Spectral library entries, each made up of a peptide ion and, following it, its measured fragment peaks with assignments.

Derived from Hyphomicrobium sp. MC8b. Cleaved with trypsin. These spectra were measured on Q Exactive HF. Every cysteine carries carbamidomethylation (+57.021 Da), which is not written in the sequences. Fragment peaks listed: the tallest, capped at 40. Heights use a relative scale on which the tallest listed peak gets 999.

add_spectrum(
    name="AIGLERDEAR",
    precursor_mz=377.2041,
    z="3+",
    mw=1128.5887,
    ions=[(84.0447,62,"imm E-H2O"),(84.0812,105),(86.0969,999,"imm L/I"),(102.0553,74,"imm E"),(110.0717,36),(112.0867,66,"imm R-NH3"),(113.0710,18),(115.0867,40),(116.0705,20),(129.1023,104),(140.0816,59),(143.1179,265,"int(IG-CO)"),(149.0230,49),(157.1334,329,"a2"),(158.0921,72,"y1-NH3"),(171.1122,38,"int(IG)"),(175.1187,228,"y1"),(185.1284,37,"b2"),(213.6689,37),(246.1555,121,"y2"),(251.1131,38),(255.1450,114),(272.1714,142),(323.6685,19,"y5^2+"),(375.1983,68,"y3"),(388.1878,22,"y6^2+"),(443.7398,58),(472.2871,72),(473.2377,119,"y8^2+"),(490.2268,42,"y4"),(499.2587,48),(508.2613,61),(571.2796,23),(631.2684,21),(672.3304,39),(700.3272,44),(715.3359,22),(716.3497,67),(744.3483,34),(758.3429,61,"y6-NH3")]
)
Est. probability: 99%

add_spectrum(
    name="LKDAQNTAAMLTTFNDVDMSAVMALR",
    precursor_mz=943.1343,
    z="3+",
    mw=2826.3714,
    ions=[(221.1284,130,"int(TF-CO)"),(249.1231,79,"int(TF)"),(262.1185,62,"int(FN)"),(288.2031,74,"y2"),(359.2391,139,"y3"),(377.1474,125,"int(FND)"),(398.2401,139),(438.1483,74),(490.2813,237,"y4"),(521.1830,101),(539.1936,81),(578.2071,85),(580.8497,108),(589.3517,154,"y5"),(660.3867,214,"y6"),(734.4602,81),(747.4186,419,"y7"),(842.4373,70,"b8"),(863.5062,98),(864.4932,66),(878.4586,680,"y8"),(908.9581,93),(911.9897,67),(913.4774,232,"b9"),(992.6109,75),(993.4837,999,"y9"),(1027.4941,64,"b10-NH3"),(1044.5154,283,"b10"),(1092.5548,482,"y10"),(1157.6019,109,"b11"),(1159.6864,370),(1160.6852,469),(1207.5834,355,"y11"),(1236.6084,98),(1304.5875,115,"y12-NH3"),(1321.6240,490,"y12"),(1346.7465,95),(1468.6931,211,"y13"),(1569.7367,134,"y14"),(1670.7979,88,"y15")]
)
Est. probability: 99%

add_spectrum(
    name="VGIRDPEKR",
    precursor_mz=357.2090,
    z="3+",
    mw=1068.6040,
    ions=[(84.0450,203,"imm E-H2O"),(84.0813,500,"imm K-NH3"),(86.0969,523,"imm L/I"),(91.0580,298),(101.0714,43),(110.0714,53),(112.0872,183,"imm R-NH3"),(115.0872,122),(116.0708,46),(129.1023,999,"a2"),(143.1176,297,"int(GI-CO)"),(158.0925,137,"y1-NH3"),(171.1127,63,"int(GI)"),(175.1190,899,"y1"),(199.1077,133,"int(PE-CO)"),(212.3395,86),(226.1552,52),(227.1027,128,"int(PE)"),(265.1585,161,"y4^2+"),(274.1874,60),(286.0125,113),(287.0060,405),(303.2135,481,"y2"),(345.2249,219),(359.0286,150),(370.2561,175),(432.2571,155,"y3"),(442.2415,319,"int(GIRD)"),(457.2632,43,"y7^2+"),(469.3279,113),(471.3044,103),(477.2610,99,"y8-NH3^2+"),(485.7747,242,"y8^2+"),(513.3511,96),(529.3081,320,"y4"),(541.3069,114,"b5"),(584.3163,126),(614.3969,124),(640.3401,60),(668.3358,142)]
)
Est. probability: 99%

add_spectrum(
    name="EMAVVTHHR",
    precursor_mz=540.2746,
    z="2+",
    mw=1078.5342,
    ions=[(104.0534,93,"imm M"),(110.0715,411,"imm H"),(129.1020,91),(143.1176,166,"int(AV-CO)"),(155.0931,98),(167.0816,495),(171.1129,101,"int(AV)"),(175.1193,848,"y1"),(185.0922,999),(213.5106,332),(233.0958,841,"a2"),(243.0791,134,"b2-H2O"),(252.1441,153),(261.0898,461,"b2"),(275.6453,149,"y4^2+"),(286.1226,91),(295.1507,150,"y2-NH3"),(301.0591,132),(312.1787,161,"y2"),(314.1169,409,"b3-H2O"),(332.1269,414,"b3"),(385.1880,132),(449.2375,167,"y3"),(550.2841,714,"y4"),(632.3279,117,"y5-NH3"),(649.3513,795,"y5"),(748.4250,296,"y6"),(802.4257,107,"y7-NH3"),(819.4573,475,"y7")]
)
Est. probability: 99%

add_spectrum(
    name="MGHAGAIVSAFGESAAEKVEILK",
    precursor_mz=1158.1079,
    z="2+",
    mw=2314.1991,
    ions=[(209.1030,92,"int(HA)"),(308.1169,79,"b3-H2O"),(326.1284,836,"b3"),(369.1691,106,"a4"),(397.1654,361,"b4"),(454.1868,262,"b5"),(497.2268,268,"a6"),(502.3227,198,"y4"),(525.2240,999,"b6"),(610.3081,262,"a7"),(638.3060,835,"b7"),(709.3780,84,"a8"),(729.4871,152,"y6"),(737.3729,609,"b8"),(824.4014,229,"b9"),(858.5331,82,"y7"),(877.4305,221,"b10-H2O"),(895.4417,272,"b10"),(971.9617,190,"b20^2+"),(1014.5115,177,"a11"),(1042.5081,76,"b11"),(1043.5045,80,"b11 isotope"),(1064.5690,102),(1087.6398,104,"y10"),(1228.5575,86,"b13"),(1273.6949,194,"y12"),(1274.6918,209,"y12 isotope"),(1420.7532,257,"y13"),(1457.6757,100,"b16"),(1491.8064,233,"y14"),(1531.7966,85),(1578.8330,581,"y15"),(1677.8862,436,"y16"),(1678.9247,394),(1679.8894,223),(1790.9768,261,"y17"),(1792.9489,96),(1919.0221,227,"y19"),(1990.0594,87,"y20"),(1991.0945,158)]
)
Est. probability: 99%

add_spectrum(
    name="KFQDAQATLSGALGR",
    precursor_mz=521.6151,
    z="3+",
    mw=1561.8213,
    ions=[(120.0812,193,"imm F"),(129.1024,434),(158.0924,162,"y1-NH3"),(175.1190,410,"y1"),(187.1439,145),(201.1234,138,"int(LS)"),(215.1138,130,"y2-NH3"),(216.0977,171,"int(SGA)"),(229.1179,109),(232.1404,97,"y2"),(255.1447,252),(272.1720,177),(285.1862,177),(299.0611,124),(301.0599,152),(315.1323,87,"int(QDA)"),(328.1972,111,"y3-NH3"),(329.1909,86),(345.2259,115,"y3"),(373.2192,99),(404.2296,94,"b3"),(416.2632,120,"y4"),(473.2842,522,"y5"),(486.3029,309),(519.2573,156,"b4"),(560.3155,999,"y6"),(590.2928,139,"b5"),(607.3218,144),(615.3484,350),(648.3100,432),(673.3992,282,"y7"),(714.4172,255),(718.3499,161,"b6"),(731.3481,223),(749.3566,273),(774.4534,98,"y8"),(796.5076,82),(820.4306,220),(848.4299,148),(872.4235,128,"b8-H2O")]
)
Est. probability: 99%